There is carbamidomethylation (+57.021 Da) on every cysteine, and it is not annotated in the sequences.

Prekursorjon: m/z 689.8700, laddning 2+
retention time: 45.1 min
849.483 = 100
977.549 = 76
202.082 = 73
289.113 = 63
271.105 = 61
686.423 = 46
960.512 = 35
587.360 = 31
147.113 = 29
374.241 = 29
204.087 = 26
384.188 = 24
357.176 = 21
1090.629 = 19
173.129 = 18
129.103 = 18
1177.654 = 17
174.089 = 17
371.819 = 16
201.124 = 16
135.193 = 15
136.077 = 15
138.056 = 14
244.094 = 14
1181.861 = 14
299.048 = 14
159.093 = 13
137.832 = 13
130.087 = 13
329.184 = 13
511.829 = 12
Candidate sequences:
- SNSLQYVNVQVK: confident
Mods: none
Chemical formula: C60H99N17O20
Calculated mass: 1377.7252 Da
Backbone bonds with an ion: 8 of 11
From protein: Beta-hexosaminidase (AO090005000639, Q2URY6)
Location: 103-114
Protein's organism: Aspergillus oryzae
Neutral mass: 1377.725 Da
Residues whose order the peaks leave open: S1-N2, N8-V9, Q10-V11
Explained peaks:
849.483 = 100 [y7]
977.549 = 76 [y8]
202.082 = 73 [b2]
289.113 = 63 [b3]
271.105 = 61 [b3-H2O]
686.423 = 46 [y6]
960.512 = 35 [y8-NH3]
587.360 = 31 [y5]
147.113 = 29 [y1]
374.241 = 29 [y3]
204.087 = 26 [unassigned]
384.188 = 24 [b4-H2O]
357.176 = 21 [unassigned]
1090.629 = 19 [y9]
173.129 = 18 [int(SL-CO)]
129.103 = 18 [y1-H2O]
1177.654 = 17 [y10]
174.089 = 17 [a2]
371.819 = 16 [unassigned]
201.124 = 16 [int(SL)]
135.193 = 15 [unassigned]
136.077 = 15 [immonium Y]
138.056 = 14 [unassigned]
244.094 = 14 [unassigned]
1181.861 = 14 [unassigned]
299.048 = 14 [unassigned]
159.093 = 13 [unassigned]
137.832 = 13 [unassigned]
130.087 = 13 [y1-NH3]
329.184 = 13 [int(SLQ)]
511.829 = 12 [unassigned]

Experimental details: Organisms in this study: Lathyrus oleraceus and Aspergillus oryzae RIB40. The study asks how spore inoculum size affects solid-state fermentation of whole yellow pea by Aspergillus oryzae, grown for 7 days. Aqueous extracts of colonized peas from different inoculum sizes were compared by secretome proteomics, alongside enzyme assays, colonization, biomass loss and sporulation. Experimental condition: material: aqueous extract of colonized pea; time: 7 days; medium: whole yellow pea (solid-state fermentation). Cleaved with trypsin. MS used: Orbitrap Exploris 480.